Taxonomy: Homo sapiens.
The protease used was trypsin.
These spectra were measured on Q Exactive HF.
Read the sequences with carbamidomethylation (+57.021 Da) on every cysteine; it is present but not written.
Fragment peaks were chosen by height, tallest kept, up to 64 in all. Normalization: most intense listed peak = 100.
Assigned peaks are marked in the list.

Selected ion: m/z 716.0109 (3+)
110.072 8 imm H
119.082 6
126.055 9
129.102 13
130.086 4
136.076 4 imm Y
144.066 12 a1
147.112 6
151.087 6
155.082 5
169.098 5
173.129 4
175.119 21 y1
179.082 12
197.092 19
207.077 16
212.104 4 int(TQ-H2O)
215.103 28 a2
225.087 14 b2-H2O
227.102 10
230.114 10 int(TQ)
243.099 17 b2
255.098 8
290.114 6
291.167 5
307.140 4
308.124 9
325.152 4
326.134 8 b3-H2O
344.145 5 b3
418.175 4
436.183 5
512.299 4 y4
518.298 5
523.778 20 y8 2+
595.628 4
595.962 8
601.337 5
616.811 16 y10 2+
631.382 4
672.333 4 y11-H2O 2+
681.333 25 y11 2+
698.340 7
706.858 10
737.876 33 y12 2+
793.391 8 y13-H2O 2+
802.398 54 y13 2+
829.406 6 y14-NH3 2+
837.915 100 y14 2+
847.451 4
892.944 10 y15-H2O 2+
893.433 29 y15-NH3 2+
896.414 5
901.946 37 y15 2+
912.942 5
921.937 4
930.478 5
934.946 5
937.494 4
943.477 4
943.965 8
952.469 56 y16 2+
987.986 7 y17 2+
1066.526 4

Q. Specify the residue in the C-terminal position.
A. Arginine (R)

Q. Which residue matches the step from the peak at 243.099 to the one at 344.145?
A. Observed 101.046, residue mass 101.048, matched to threonine (T).

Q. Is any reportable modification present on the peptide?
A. Yes - acetylation on the N-terminus.

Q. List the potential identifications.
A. [Acetyl]-EATQAEIEADRSYQHSLR
ID confidence: high, 85%
Close rivals: other (very low, 15%)

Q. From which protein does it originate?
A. Laminin subunit gamma-2 (LAMC2, Q13753), residues 833 to 850.

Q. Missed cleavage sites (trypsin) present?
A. Cleavage was missed after R11, for a total of 1.

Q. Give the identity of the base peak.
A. It is y14 2+ at m/z 837.915: the last 14 residues (AEIEADRSYQHSLR), charge 2+.